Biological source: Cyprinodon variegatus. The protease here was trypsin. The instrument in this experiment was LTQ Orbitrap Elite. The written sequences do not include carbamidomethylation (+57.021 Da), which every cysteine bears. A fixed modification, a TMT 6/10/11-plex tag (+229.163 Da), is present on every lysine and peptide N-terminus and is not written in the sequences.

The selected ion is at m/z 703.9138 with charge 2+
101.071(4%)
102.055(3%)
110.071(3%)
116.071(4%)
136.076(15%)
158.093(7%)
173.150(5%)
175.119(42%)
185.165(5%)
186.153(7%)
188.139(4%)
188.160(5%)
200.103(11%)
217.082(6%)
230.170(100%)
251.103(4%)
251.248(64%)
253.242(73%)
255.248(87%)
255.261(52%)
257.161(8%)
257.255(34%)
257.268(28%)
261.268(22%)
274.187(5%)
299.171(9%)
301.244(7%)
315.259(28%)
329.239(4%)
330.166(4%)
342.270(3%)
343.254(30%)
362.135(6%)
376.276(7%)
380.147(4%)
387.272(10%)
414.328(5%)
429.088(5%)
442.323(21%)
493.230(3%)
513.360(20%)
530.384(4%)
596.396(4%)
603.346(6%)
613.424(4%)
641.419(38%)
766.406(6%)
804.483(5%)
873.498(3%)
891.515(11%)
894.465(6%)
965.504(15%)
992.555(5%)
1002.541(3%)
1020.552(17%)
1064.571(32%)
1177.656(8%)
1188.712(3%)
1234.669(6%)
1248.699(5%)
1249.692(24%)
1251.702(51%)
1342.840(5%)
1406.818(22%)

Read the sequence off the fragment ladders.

The precursor ion (m/z 703.9138, charge 2+) has a neutral mass of 1405.813 Da.

y ladder, starting at 19.018 for water plus a proton, read from the C-terminus:
y1 175.119: +156.101 = R
y2 274.187: +99.068 = V
y3 387.272: +113.085 = L/I
y5 603.346: +216.074 = a gap consistent with D + T, or E + S
y6 766.406: +163.060 = Y
y7 894.465: +128.059 = Q
y8 965.504: +71.039 = A
y9 1064.571: +99.067 = V
Last y ion to whole peptide (MH+): 342.25 = L/I with the terminal +229.16

Reading from the N-terminal end, the b series starts at a proton (1.007):
b1 343.254: +342.247 = L/I with the terminal +229.16
b2 442.323: +99.069 = V
b3 513.360: +71.037 = A
b4 641.419: +128.059 = Q
b5 804.483: +163.064 = Y
b6 891.515: +87.032 = S
b7 1020.552: +129.037 = E
Step from the last b ion to MH+ less water: 368.26 = unidentified residues

The matched sequence, IVAQYSELVR, has a theoretical mass of 1405.813 Da. Note that the steps do not separate L from I.

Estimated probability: 0.99
Explained peaks:
101.071	immonium Q
102.055	immonium E
136.076	immonium Y
158.093	y1-NH3
175.119	y1
230.170	intact tag
257.161	y2-NH3
274.187	y2
299.171	internal-VAQ
315.259	a1
330.166	internal-SEL
343.254	b1
362.135	internal-YSE-H2O
380.147	internal-YSE
387.272	y3
414.328	a2
442.323	b2
493.230	internal-YSEL
513.360	b3
603.346	y5
613.424	a4
641.419	b4
766.406	y6
804.483	b5
873.498	b6-H2O
891.515	b6
894.465	y7
965.504	y8
992.555	a7
1002.541	b7-H2O
1020.552	b7
1064.571	y9
1406.818	p